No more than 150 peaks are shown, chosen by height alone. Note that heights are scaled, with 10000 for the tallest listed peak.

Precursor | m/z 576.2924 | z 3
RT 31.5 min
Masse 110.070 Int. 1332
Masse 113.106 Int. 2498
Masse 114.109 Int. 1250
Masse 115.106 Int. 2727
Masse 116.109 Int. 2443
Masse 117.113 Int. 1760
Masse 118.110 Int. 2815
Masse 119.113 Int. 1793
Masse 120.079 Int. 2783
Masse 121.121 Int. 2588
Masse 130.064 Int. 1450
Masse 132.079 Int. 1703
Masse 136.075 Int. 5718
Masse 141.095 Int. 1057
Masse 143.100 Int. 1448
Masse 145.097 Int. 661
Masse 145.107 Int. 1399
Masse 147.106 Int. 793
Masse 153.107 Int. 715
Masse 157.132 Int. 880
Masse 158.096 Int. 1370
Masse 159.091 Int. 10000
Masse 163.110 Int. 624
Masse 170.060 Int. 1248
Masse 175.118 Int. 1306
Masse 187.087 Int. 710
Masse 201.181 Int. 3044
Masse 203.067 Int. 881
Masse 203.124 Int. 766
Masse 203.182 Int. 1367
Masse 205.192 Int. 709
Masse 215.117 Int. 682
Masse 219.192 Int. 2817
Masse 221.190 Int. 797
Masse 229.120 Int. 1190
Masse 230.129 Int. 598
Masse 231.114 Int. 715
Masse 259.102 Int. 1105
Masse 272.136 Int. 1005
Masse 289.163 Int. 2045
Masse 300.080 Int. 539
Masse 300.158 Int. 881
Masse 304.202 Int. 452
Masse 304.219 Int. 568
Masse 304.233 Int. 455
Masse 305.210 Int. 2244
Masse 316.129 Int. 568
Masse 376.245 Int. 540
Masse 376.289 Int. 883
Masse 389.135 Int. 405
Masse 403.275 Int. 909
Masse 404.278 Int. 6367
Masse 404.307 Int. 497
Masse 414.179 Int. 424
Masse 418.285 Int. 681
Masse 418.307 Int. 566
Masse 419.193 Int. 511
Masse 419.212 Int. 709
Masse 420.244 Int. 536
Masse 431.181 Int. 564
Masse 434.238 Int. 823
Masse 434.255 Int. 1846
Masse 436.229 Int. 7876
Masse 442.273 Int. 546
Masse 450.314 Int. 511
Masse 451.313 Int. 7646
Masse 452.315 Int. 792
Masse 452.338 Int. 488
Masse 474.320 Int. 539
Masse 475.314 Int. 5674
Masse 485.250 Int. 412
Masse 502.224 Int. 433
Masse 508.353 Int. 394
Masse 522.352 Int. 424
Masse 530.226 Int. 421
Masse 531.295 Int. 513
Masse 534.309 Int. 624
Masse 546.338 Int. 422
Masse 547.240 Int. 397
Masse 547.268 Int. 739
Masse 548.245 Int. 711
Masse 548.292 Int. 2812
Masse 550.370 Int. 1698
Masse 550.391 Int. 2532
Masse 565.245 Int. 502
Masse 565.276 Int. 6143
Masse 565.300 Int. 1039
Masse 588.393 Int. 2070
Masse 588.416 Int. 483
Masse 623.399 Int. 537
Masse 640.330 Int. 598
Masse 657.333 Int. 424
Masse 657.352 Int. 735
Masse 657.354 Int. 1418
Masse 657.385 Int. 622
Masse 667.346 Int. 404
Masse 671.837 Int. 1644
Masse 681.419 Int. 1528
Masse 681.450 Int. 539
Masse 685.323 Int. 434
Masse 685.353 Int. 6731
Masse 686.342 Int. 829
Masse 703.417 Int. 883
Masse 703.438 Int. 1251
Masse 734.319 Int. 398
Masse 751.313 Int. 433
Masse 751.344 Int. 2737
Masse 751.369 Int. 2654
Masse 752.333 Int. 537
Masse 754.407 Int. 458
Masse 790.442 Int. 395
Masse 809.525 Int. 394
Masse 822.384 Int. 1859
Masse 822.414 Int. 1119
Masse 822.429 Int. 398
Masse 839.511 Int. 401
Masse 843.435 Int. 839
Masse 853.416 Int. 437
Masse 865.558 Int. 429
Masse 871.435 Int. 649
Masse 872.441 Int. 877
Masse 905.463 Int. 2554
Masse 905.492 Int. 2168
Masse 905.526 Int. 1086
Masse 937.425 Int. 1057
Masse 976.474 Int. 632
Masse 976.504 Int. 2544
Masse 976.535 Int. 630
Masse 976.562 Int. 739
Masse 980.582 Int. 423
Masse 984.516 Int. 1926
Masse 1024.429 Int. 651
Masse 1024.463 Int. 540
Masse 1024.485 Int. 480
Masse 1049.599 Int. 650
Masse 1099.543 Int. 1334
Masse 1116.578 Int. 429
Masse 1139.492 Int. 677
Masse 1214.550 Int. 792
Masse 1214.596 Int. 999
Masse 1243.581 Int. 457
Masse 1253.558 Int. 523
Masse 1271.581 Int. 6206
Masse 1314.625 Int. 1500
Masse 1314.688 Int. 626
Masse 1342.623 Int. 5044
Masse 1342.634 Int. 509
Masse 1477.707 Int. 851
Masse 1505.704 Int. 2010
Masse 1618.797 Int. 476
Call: (+304.21)-VALDSDAWEFGGR, 0.99
Mods: an iTRAQ 8-plex tag on the N-terminus
Calculated mass: 1725.8629 Da
Precursor mass error: -4.4 ppm
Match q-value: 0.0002
Taxon: Arachis hypogaea
Neutral mass: 1725.855 Da
Annotated peaks:
- reporter, 113.11
- reporter, 114.11
- reporter, 115.11
- reporter, 116.11
- reporter, 117.11
- reporter, 118.11
- reporter, 119.11
- reporter, 121.12
- y1-NH3+, 158.10
- imm(W), 159.09
- y1+, 175.12
- y2-NH3+, 215.12
- y3-NH3+, 272.14
- y3+, 289.16
- internal ALD, 300.16
- a1+, 376.29
- internal DSDA, 389.14
- b1+, 404.28
- y4-NH3+, 419.21
- internal LDSD, 431.18
- y4+, 436.23
- b2+, 475.31
- y5-H2O+, 547.27
- y5-NH3+, 548.25
- y5+, 565.28
- b3+, 588.39
- b4+, 703.44
- y6-NH3+, 734.32
- y6+, 751.34
- y7+, 822.38
- b6+, 905.49
- y8+, 937.43
- b7+, 976.54
- y9+, 1024.46
- y10+, 1139.49
- b11-H2O+, 1477.71
Probable co-eluting peptide: (+304.21)-ENHWLDDGAYLMVK(+304.21)/4 at m/z 575.55, with y2+ 550.39, b4+ 871.44, b9+ 1342.63, b10+ 1505.70, b11+ 1618.80

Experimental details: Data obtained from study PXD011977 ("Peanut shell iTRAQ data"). Sample origin: Arachis hypogaea. Sample conditions: run type: fraction series; material: shell; extract: high-pH reversed-phase peptide fraction; itraq channels: mixed treatment conditions. Digestion enzyme: trypsin. Acquisition instrument: TripleTOF 5600.